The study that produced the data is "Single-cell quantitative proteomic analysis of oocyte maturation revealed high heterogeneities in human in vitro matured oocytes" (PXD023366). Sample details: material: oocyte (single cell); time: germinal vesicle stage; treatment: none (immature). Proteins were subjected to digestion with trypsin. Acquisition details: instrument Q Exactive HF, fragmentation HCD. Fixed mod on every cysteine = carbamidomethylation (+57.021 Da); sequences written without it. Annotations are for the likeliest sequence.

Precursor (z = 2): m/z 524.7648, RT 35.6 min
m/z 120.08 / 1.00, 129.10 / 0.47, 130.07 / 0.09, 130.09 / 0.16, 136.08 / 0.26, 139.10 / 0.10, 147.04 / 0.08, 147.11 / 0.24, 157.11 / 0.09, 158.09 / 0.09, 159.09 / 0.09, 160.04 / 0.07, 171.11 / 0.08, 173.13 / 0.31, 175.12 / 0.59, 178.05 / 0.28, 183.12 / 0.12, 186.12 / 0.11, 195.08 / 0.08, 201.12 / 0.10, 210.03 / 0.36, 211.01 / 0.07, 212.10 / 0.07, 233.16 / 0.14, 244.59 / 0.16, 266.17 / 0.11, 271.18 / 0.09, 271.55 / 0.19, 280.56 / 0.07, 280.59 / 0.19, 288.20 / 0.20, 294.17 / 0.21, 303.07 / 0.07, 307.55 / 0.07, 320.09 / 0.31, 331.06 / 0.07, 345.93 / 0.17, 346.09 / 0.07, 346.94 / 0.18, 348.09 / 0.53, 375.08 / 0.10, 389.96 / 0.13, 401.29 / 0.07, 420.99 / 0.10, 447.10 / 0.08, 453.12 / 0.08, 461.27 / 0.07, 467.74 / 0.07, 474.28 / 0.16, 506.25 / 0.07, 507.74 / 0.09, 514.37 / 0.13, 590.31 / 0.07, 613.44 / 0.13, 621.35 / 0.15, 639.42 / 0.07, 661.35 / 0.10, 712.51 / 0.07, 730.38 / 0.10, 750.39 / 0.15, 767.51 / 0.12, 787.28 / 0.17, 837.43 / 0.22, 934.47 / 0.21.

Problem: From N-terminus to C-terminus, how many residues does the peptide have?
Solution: 8 amino acid residues.

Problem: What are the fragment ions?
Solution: 175.12 -> y1; 288.20 -> y2; 474.28 -> y3; 621.35 -> y4; 750.39 -> y5; 837.43 -> y6; 934.47 -> y7; 467.74 -> y7++; 212.10 -> b2; 157.11 -> y1-H2O; 158.09 -> y1-NH3; 271.18 -> y2-NH3; 195.08 -> b2-NH3; 120.08 -> imm(F); 159.09 -> imm(W)

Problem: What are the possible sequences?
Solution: NPSEFWIR
Posterior probability: 99%
Alternative assignments: none in contention

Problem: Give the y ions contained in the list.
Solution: y1, y2, y3, y4, y5, y6 and y7.